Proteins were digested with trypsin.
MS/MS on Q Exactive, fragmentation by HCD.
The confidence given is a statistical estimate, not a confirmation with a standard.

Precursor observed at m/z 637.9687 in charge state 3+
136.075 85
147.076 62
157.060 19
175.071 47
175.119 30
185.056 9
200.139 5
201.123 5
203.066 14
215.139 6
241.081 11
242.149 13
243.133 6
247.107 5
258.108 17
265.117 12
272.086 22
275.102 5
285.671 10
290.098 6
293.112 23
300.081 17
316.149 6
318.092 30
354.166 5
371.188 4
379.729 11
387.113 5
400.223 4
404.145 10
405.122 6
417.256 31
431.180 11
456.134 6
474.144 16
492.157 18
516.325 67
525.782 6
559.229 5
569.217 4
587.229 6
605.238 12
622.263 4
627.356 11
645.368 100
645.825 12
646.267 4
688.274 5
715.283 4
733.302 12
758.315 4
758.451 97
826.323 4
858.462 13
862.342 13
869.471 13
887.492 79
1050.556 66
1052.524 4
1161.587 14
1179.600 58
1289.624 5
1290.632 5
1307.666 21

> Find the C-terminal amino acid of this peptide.
Residue: arginine (R).

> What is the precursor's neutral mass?
It is 1910.884 Da, since (m/z − 1.00728) × 3 gives that value.

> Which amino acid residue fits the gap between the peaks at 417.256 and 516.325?
Peak-to-peak difference 99.069; matches valine (V), residue mass 99.068.

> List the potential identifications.
SSDSDLQEYELEVK(gg)R
Match confidence: confident, 98%

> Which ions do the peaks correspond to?
y1 at 175.119; y2 at 417.256; y3 at 516.325; y4 at 645.368; y5 at 758.451; y5++ at 379.729; y6 at 887.492; y7 at 1050.556; y7++ at 525.782; y8 at 1179.600; y9 at 1307.666; b2 at 175.071; b3 at 290.098; b5 at 492.157; b6 at 605.238; b7 at 733.302; b8 at 862.342; y4-H2O at 627.356; y8-H2O at 1161.587; y9-NH3 at 1290.632; y9-NH3++ at 645.825; b2-H2O at 157.060; b3-H2O at 272.086; b5-H2O at 474.144; b6-H2O at 587.229; b7-H2O at 715.283; a2 at 147.076; int SD-H2O at 185.056; int SD at 203.066; int EL-CO at 215.139; int LQ at 242.149; int EL at 243.133; int QE at 258.108; int EY-CO at 265.117; int EY-H2O at 275.102; int EY at 293.112; int DSD-H2O at 300.081; int SDL at 316.149; int DSD at 318.092; int SDSD at 405.122; int DSDL at 431.180; Y immonium at 136.075